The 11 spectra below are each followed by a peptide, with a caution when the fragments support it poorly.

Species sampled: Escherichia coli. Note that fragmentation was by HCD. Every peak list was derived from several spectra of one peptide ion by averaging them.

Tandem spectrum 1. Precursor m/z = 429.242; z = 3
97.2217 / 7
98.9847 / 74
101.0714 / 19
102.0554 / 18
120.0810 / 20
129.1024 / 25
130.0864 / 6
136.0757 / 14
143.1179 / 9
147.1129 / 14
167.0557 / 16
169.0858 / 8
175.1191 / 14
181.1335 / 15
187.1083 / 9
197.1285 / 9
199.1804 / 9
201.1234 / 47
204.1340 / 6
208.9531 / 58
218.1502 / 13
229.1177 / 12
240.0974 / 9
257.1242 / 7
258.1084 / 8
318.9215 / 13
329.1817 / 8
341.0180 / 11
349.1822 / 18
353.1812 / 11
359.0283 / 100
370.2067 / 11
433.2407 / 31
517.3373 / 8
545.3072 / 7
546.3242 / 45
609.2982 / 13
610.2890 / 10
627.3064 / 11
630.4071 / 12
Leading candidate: QQLQEILSQAK
Assignment confidence: high, 99%
Close rivals: none
Formula: C55H96N16O19
Share of listed intensity explained: 39%
Protein match: Membrane-bound lytic murein transglycosylase B (mltB, P41052)
Annotation: {"101.0714": "a1", "102.0554": "imm. E", "129.1024": "y1-H2O", "130.0864": "y1-NH3", "147.1129": "y1", "201.1234": "y2-NH3", "218.1502": "y2", "240.0974": "b2-NH3", "257.1242": "b2", "329.1817": "y3-NH3", "353.1812": "b3-NH3", "370.2067": "b3", "433.2407": "y4", "546.3242": "y5", "609.2982": "b5-H2O", "610.2890": "b5-NH3", "627.3064": "b5"}

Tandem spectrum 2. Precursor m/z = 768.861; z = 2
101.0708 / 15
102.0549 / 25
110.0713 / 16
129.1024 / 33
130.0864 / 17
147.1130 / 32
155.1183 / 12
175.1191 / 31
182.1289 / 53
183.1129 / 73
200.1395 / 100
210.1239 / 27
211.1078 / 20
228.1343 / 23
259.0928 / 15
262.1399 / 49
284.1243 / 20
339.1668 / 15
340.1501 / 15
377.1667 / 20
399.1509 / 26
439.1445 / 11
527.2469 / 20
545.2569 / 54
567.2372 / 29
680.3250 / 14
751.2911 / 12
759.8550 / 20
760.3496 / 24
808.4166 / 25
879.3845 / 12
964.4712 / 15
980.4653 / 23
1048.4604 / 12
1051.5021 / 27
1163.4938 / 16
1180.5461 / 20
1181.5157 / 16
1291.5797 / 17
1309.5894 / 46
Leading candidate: QVEEAGDKLPADDK + a sodium ion in place of a proton (+21.982 Da) (site open)
Assignment confidence: high, 99%
Close rivals: none
Protein match: Chaperone protein DnaK (dnaK, P0A6Y8)
Annotation: {"101.0708": "a1", "102.0549": "imm. E", "129.1024": "y1-H2O", "130.0864": "y1-NH3", "147.1130": "y1", "200.1395": "a2", "210.1239": "b2-H2O", "211.1078": "b2-NH3", "228.1343": "b2", "259.0928": "int(EE)", "262.1399": "y2", "339.1668": "b3-H2O", "340.1501": "b3-NH3", "399.1509": "y3", "567.2372": "y5", "680.3250": "y6", "759.8550": "prec-H2O^2+", "760.3496": "prec-NH3^2+", "808.4166": "y7", "980.4653": "y9", "1051.5021": "y10", "1180.5461": "y11", "1291.5797": "y12-H2O", "1309.5894": "y12"}

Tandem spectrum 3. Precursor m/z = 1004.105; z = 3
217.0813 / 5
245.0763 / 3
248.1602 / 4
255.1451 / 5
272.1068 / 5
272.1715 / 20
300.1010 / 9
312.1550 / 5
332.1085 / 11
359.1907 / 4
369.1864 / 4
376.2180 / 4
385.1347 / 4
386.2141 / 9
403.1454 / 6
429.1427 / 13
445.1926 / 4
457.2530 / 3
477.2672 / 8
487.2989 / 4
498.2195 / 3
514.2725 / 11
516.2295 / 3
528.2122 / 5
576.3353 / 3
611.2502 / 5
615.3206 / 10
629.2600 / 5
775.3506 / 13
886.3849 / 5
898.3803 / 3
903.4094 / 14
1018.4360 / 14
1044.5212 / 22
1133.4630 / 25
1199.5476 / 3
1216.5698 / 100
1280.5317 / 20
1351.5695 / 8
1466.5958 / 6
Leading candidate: Q[Gln->pyro-Glu]EADFLAN[Deamidated]VDKLSEDAFDDQC[Carbamidomethyl]TGANPR
Assignment confidence: high, 99%
Close rivals: none
Formula: C126H188N34O50S
Share of listed intensity explained: 49%
Protein match: Bifunctional aldehyde-alcohol dehydrogenase AdhE (adhE, P0A9Q7)
Annotation: {"217.0813": "int(SE)", "245.0763": "int(ED)", "255.1451": "y2-NH3", "272.1715": "y2", "332.1085": "int(SED)", "369.1864": "y3-NH3", "386.2141": "y3", "403.1454": "int(SEDA)", "445.1926": "int(LSED)", "457.2530": "y4", "514.2725": "y5", "615.3206": "y6", "775.3506": "y7", "886.3849": "y8-NH3", "898.3803": "y16^2+", "903.4094": "y8", "1018.4360": "y9", "1133.4630": "y10", "1280.5317": "y11", "1351.5695": "y12", "1466.5958": "y13"}

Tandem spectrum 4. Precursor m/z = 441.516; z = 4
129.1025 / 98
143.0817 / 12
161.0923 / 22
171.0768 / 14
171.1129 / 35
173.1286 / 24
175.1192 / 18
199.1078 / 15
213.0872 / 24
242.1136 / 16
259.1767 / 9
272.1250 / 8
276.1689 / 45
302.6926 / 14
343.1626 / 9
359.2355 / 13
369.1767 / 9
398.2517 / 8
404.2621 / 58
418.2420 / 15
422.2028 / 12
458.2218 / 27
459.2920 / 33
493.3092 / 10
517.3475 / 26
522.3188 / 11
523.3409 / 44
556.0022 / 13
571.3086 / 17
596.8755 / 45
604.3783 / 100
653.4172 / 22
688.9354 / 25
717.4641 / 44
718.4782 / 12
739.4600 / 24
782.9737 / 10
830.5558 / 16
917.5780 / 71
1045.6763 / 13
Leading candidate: PTSTAIFKSLISLKTR
Assignment confidence: high, 99%
Close rivals: none
Formula: C80H139N21O23
Share of listed intensity explained: 74%
Protein match: Bifunctional aldehyde-alcohol dehydrogenase AdhE (adhE, P0A9Q7)
Annotation: {"171.1129": "a2", "175.1192": "y1", "199.1078": "b2", "259.1767": "y4^2+", "276.1689": "y2", "302.6926": "y5^2+", "359.2355": "y6^2+", "369.1767": "b4-H2O", "398.2517": "y10^3+", "404.2621": "y3", "458.2218": "b5", "459.2920": "y8^2+", "493.3092": "y13^3+", "517.3475": "y4", "522.3188": "y14^3+", "523.3409": "y9^2+", "556.0022": "y15^3+", "571.3086": "b6", "596.8755": "y10^2+", "604.3783": "y5", "653.4172": "y11^2+", "688.9354": "y12^2+", "717.4641": "y6", "718.4782": "y6 13C", "739.4600": "y13^2+", "782.9737": "y14^2+", "917.5780": "y8", "1045.6763": "y9"}

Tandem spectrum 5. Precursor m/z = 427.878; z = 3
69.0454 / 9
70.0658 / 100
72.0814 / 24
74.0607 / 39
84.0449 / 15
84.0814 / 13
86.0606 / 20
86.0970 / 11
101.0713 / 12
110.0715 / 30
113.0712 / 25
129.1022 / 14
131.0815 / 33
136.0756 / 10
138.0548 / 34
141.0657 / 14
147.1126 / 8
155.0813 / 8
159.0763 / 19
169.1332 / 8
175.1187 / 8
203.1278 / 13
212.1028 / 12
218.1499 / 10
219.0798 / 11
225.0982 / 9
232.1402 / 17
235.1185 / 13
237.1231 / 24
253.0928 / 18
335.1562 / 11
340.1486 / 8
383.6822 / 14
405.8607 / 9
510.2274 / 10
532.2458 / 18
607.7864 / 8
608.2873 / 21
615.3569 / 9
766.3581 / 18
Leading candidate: PTSHEN[Deamidated]ALQQR
Assignment confidence: fairly high, 90%
Close rivals: none
Formula: C52H84N18O20
Share of listed intensity explained: 33%
Protein match: Uncharacterized protein YjjI (yjjI, P37342)
Annotation: {"70.0658": "imm. P", "74.0607": "imm. T", "84.0449": "imm. E-H2O", "86.0970": "imm. L/I", "101.0713": "imm. Q", "110.0715": "imm. H", "175.1187": "y1", "212.1028": "b4^2+", "615.3569": "y5"}

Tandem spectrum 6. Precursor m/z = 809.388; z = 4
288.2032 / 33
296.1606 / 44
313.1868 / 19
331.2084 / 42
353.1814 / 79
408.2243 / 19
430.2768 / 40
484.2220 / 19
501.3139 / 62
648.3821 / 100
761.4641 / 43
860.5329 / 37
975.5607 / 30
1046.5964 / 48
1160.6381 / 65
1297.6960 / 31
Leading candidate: QALGMLGMHGTYEANMTMHNADVIFAVGVR
Assignment confidence: fairly high, 90%
Close rivals: none
Formula: C139H220N40O41S4
Share of listed intensity explained: 93%
Protein match: Acetolactate synthase isozyme 3 large subunit (ilvI, P00893)
Annotation: {"296.1606": "b3-NH3", "313.1868": "b3", "331.2084": "y3", "353.1814": "b4-NH3", "430.2768": "y4", "484.2220": "b5-NH3", "501.3139": "y5", "648.3821": "y6", "761.4641": "y7", "860.5329": "y8", "975.5607": "y9", "1046.5964": "y10", "1160.6381": "y11", "1297.6960": "y12"}

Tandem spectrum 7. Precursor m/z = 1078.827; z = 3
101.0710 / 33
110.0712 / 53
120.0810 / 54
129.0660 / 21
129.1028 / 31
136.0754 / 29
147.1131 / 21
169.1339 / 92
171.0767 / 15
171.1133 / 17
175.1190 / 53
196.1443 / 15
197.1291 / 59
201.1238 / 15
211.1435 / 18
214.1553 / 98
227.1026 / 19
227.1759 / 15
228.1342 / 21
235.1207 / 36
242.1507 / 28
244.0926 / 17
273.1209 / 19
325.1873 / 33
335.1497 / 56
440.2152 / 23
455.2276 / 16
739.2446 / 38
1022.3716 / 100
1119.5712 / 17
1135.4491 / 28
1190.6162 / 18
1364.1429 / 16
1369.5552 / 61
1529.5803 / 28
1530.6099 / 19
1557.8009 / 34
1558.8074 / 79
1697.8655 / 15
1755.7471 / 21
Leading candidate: QIFTSQGVQFDEVLIC[Carbamidomethyl]PHLPADEC[Carbamidomethyl]DC[Carbamidomethyl]R
Assignment confidence: fairly high, 90%
Close rivals: none
Formula: C138H212N38O46S3
Share of listed intensity explained: 56%
Protein match: Histidine biosynthesis bifunctional protein HisB (hisB, P06987)
Annotation: {"101.0710": "a1", "110.0712": "imm. H", "120.0810": "imm. F", "175.1190": "y1", "211.1435": "int(LP)", "214.1553": "a2", "227.1759": "int(LI)", "228.1342": "int(VQ)", "235.1207": "int(PH)", "242.1507": "b2", "273.1209": "int(SQG)", "335.1497": "y2", "739.2446": "y5", "1022.3716": "y8", "1119.5712": "b10-NH3", "1135.4491": "y9", "1369.5552": "y11", "1529.5803": "y12", "1755.7471": "y14"}

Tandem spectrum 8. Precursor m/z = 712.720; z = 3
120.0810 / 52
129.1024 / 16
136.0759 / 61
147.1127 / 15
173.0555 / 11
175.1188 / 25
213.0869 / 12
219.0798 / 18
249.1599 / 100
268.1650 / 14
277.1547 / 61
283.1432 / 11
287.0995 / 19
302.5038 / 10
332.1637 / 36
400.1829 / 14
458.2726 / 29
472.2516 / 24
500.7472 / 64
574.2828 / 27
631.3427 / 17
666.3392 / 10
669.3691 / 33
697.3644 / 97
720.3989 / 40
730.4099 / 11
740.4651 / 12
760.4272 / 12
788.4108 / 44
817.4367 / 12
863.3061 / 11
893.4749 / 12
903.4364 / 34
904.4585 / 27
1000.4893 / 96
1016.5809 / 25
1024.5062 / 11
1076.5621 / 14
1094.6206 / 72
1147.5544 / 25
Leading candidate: RDVTPQPPQTPQALLEFAK
Assignment confidence: low, 60%
Close rivals: none
Annotation: {"120.0810": "imm. F", "129.1024": "y1-H2O", "147.1127": "y1", "472.2516": "b4", "669.3691": "a6", "697.3644": "b6", "720.3989": "y13^2+", "1016.5809": "y9"}

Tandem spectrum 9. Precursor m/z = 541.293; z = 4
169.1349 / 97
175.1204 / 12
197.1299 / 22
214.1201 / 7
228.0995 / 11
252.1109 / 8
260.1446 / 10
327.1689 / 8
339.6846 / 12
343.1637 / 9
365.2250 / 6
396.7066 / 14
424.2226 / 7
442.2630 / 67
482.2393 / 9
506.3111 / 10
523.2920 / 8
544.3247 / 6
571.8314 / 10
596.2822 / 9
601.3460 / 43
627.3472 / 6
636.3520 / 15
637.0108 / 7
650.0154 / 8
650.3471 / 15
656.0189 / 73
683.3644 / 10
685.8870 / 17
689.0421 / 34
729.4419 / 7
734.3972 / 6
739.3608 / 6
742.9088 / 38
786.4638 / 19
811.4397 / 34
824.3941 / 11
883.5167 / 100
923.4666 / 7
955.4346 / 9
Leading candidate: PVGSTVHNVEMKPGKGGQLAR
Assignment confidence: high, 99%
Close rivals: none
Formula: C92H156N30O28S
Share of listed intensity explained: 87%
Protein match: Large ribosomal subunit protein uL2 (rplB, P60422)
Annotation: {"169.1349": "a2", "175.1204": "y1", "197.1299": "b2", "214.1201": "int(NV)", "252.1109": "int(HN)", "260.1446": "int(MK)", "339.6846": "b7^2+", "343.1637": "int(NVE)", "365.2250": "y7^2+", "396.7066": "b8^2+", "424.2226": "b5-H2O", "442.2630": "y9^2+", "506.3111": "y10^2+", "523.2920": "b6-H2O", "544.3247": "y5", "571.8314": "y11^2+", "601.3460": "y6", "627.3472": "y12-H2O^2+", "636.3520": "y12^2+", "637.0108": "y18^3+", "656.0189": "y19^3+", "685.8870": "y13^2+", "689.0421": "y20^3+", "729.4419": "y7", "734.3972": "y14-NH3^2+", "742.9088": "y14^2+", "786.4638": "y8", "811.4397": "y15^2+", "883.5167": "y9"}

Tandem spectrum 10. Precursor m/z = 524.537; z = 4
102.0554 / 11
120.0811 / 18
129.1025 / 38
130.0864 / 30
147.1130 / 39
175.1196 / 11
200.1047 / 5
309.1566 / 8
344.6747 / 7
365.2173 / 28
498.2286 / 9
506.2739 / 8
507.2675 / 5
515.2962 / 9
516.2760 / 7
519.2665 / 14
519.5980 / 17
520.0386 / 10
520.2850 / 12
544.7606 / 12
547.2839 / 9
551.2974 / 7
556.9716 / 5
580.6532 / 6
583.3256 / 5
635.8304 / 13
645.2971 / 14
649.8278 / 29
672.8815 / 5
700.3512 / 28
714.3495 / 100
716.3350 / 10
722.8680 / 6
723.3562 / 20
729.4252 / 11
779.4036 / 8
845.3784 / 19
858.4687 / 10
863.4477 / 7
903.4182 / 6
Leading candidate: QNLAQVERTPDQVKEIAR
Assignment confidence: low, 60%
Close rivals: EAGIDEVIAGVLPDGKAEAIK (very low, 5%)
Different peptides fit this precursor.
Annotation for the first candidate: {"102.0554": "imm. E", "175.1196": "y1", "520.0386": "prec-H2O^4+", "520.2850": "prec-NH3^4+", "556.9716": "y14^3+", "580.6532": "y15^3+"}

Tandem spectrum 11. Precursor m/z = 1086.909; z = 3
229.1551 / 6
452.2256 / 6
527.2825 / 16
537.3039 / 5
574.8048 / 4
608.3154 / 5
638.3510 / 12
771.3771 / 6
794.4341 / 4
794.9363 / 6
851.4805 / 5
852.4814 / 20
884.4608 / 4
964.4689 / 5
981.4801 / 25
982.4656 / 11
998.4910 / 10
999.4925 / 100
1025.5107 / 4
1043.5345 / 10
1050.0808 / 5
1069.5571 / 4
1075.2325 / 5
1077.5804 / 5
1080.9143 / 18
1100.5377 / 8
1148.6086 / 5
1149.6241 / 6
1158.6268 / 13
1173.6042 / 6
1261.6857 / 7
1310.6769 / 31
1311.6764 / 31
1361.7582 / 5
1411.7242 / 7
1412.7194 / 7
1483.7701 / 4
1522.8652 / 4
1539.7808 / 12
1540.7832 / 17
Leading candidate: QPLQSGDRVIALVN[Deamidated]NLGATPLSELYGVYNR
Assignment confidence: low, 55%
Close rivals: QPLQSGDRVIALVNN[Deamidated]LGATPLSELYGVYNR (very low, 30%)
The fragments leave the site open.
Protein match: PEP-dependent dihydroxyacetone kinase, dihydroxyacetone-binding subunit DhaK (dhaK, P76015)
Annotation for the first candidate: {"452.2256": "y3", "574.8048": "b11-NH3^2+", "608.3154": "y5", "771.3771": "y6", "884.4608": "y7", "1080.9143": "prec-H2O^3+", "1100.5377": "y9", "1148.6086": "b11-NH3", "1149.6241": "b11-NH3 13C", "1261.6857": "b12-NH3", "1310.6769": "y11", "1311.6764": "y11 13C", "1411.7242": "y12", "1412.7194": "y12 13C", "1539.7808": "y14", "1540.7832": "y14 13C"}